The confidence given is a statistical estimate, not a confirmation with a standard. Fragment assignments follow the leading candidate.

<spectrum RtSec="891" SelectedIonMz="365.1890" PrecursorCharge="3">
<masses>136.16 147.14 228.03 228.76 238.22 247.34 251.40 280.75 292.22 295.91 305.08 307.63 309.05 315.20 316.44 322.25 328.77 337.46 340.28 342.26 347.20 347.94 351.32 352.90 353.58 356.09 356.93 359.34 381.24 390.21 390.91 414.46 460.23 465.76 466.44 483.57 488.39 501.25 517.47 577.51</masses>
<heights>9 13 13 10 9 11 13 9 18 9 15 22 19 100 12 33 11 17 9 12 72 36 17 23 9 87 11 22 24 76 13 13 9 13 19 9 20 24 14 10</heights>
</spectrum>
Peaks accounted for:
y1 147.14
y3 315.20
b2 292.22
b7++ 390.21
precursor-H2O+++ 359.34
Putative peptide: YKVGESDPAK
How sure: 98%
Close rivals: none
Mods: none
Monoisotopic mass: 1092.5451 Da
Order not fixed by the main ion series: Y1-K2, V3-D7, P8-A9

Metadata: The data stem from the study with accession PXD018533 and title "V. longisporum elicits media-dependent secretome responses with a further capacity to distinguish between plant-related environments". The sample was obtained from Verticillium longisporum. The sample: strain: Vl43; material: culture supernatant (exoproteome); medium: simulated xylem medium; time: 4 days in test medium after 4 days pre-culture. Cleaved with trypsin. MS2 spectra: CID, acquired on LTQ Orbitrap Velos. Fragment tolerance: 0.5 m/z.